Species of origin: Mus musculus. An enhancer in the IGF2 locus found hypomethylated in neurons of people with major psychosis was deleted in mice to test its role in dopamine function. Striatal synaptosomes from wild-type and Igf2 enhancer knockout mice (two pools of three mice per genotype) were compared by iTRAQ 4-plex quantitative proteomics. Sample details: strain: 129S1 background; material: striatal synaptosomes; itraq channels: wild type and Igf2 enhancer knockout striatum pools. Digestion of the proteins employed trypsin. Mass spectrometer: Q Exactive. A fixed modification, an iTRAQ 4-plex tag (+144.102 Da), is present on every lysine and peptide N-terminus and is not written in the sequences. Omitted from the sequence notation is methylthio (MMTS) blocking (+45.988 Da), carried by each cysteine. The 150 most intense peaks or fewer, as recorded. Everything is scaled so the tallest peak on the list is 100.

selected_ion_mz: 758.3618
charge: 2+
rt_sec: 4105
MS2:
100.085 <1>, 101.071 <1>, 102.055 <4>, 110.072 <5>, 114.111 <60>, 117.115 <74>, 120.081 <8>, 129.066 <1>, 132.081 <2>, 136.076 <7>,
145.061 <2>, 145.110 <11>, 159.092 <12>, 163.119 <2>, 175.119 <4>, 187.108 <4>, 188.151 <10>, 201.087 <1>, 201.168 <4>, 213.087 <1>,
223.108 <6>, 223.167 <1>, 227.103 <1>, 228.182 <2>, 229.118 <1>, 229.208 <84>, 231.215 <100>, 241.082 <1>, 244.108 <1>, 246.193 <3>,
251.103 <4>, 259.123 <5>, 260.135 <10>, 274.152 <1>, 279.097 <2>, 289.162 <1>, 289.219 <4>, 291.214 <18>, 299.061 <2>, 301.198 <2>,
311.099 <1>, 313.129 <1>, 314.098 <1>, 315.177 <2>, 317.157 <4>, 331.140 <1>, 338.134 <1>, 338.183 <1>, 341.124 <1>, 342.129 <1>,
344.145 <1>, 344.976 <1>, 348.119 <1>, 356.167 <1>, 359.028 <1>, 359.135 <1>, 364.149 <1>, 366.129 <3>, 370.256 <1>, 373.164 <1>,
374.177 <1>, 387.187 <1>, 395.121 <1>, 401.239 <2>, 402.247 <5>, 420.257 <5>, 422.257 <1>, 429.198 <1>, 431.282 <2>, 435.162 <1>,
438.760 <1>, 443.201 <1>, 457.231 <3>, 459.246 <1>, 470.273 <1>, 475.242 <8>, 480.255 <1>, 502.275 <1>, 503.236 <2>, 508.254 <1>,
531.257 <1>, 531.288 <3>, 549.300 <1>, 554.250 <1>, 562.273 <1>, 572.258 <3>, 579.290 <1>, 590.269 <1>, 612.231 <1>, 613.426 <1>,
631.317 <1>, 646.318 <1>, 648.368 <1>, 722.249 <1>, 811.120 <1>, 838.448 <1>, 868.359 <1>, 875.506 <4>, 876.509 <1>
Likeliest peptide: N[Deamidated]GWSYDVEEK (0.99)
PTMs: deamidation on N1
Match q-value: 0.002
Protein match: NADH dehydrogenase [ubiquinone] iron-sulfur protein 4, mitochondrial (Ndufs4, Q9CXZ1)
Position in protein: 141-150
Species: Mus musculus
Residues whose order the peaks leave open: Y5-D6
Peak annotations: 102.055: Imm-E | 114.111: reporter | 117.115: reporter | 136.076: Imm-Y | 145.110: whole tag | 159.092: Imm-W | 260.135: b1 | 289.162: a2 | 291.214: y1 | 313.129: int. GWS-H2O | 317.157: b2 | 331.140: int. GWS | 344.145: int. DVE | 348.119: int. SYD-H2O | 366.129: int. SYD | 402.247: y2-H2O | 420.257: y2 | 475.242: a3 | 503.236: b3 | 531.288: y3-H2O | 549.300: y3 | 562.273: a4 | 572.258: b4-H2O | 590.269: b4 | 648.368: y4 | 868.359: b6